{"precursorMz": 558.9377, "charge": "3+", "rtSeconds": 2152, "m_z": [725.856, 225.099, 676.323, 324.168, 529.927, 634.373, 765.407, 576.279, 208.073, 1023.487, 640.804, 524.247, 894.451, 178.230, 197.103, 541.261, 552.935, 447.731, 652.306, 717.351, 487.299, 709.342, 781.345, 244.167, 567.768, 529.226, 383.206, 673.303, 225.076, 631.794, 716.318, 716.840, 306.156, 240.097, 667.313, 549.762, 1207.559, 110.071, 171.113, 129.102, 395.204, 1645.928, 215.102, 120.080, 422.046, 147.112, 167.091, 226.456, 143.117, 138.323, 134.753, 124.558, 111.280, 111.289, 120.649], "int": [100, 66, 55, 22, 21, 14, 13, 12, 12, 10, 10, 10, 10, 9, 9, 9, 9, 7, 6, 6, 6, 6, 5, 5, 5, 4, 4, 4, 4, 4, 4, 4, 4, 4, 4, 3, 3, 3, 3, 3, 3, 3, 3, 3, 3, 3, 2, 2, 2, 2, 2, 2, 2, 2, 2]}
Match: SHVAEQEEMFRSPK, probability 0.99
PTMs: none
Chemical formula: C71H111N21O24S
Calculated mass: 1673.7832 Da
Explained intensity: 84%
Bonds covered: 12 of 13
Species: Bos taurus
Order taken from the database: R11-S12
Annotation: 110.071: immonium H; 120.080: immonium F; 129.102: y(1)-H2O+; 143.117: int(VA-CO); 147.112: y(1)+; 171.113: int(VA); 197.103: a(2)+; 225.099: b(2)+; 244.167: y(2)+; 306.156: b(3)-H2O+; 324.168: b(3)+; 383.206: y(6)++; 395.204: b(4)+; 447.731: y(7)++; 487.299: y(4)+; 524.247: b(5)+; 529.927: y(13)+++; 552.935: precursor-H2O+++; 567.768: y(9)-NH3++; 576.279: y(9)++; 631.794: y(10)-H2O++; 634.373: y(5)+; 640.804: y(10)++; 652.306: b(6)+; 667.313: y(11)-H2O++; 676.323: y(11)++; 716.318: b(12)++; 716.840: y(12)-H2O++; 717.351: y(12)-NH3++; 725.856: y(12)++; 765.407: y(6)+; 781.345: b(7)+; 894.451: y(7)+; 1023.487: y(8)+

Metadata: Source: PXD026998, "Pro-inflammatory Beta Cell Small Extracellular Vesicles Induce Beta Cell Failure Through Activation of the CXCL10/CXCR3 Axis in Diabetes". The sample was prepared from Mus musculus. Recorded for this sample: strain: MIN6; material: small extracellular vesicles from beta cells; treatment: pro-inflammatory cytokines. The enzyme used for digestion was trypsin. Run on Orbitrap Fusion Lumos, fragmented with HCD.